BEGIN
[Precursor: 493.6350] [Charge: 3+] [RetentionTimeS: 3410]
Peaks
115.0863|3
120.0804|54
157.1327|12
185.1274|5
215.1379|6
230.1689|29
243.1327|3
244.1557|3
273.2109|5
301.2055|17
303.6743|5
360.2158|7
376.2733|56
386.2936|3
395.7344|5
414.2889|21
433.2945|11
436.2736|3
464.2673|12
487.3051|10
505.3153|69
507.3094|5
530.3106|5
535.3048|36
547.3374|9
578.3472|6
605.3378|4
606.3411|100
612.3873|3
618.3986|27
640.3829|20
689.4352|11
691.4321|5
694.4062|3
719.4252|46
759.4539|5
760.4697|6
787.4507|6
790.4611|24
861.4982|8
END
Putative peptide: [TMT6plex]-AYAALAALEK[TMT6plex] 99%
Molecular formula: C63[13C]8H117N13[15N]2O18; Precursor mass error: -5.3 ppm; Matched intensity: 76%; Protein's organism: Mus musculus; Measured neutral mass: 1477.883 Da; Residues the ladder does not order: none
Fragment matches: 376.27 y1, 505.32 y2, 618.40 y3, 689.44 y4, 760.47 y5, 301.21 b1, 464.27 b2, 535.30 b3, 606.34 b4, 719.43 b5, 790.46 b6, 861.50 b7, 487.31 y2-H2O, 244.16 y2-H2O^2, 273.21 a1, 436.27 a2, 507.31 a3, 578.35 a4, 691.43 a5, 157.13 internal AL-CO, 185.13 internal AL, 215.14 internal LE-CO, 243.13 internal LE, 230.17 tag ion

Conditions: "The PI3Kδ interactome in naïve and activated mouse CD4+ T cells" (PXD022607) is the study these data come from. Taxonomy: Mus musculus. Experimental condition: material: CD4+ T cell blasts; extract: streptavidin affinity purification; mixed: p110δ-AviTag vs control pull-down, unstimulated vs TCR-stimulated. enzyme=trypsin. Recorded with HCD fragmentation (instrument: Q Exactive Plus).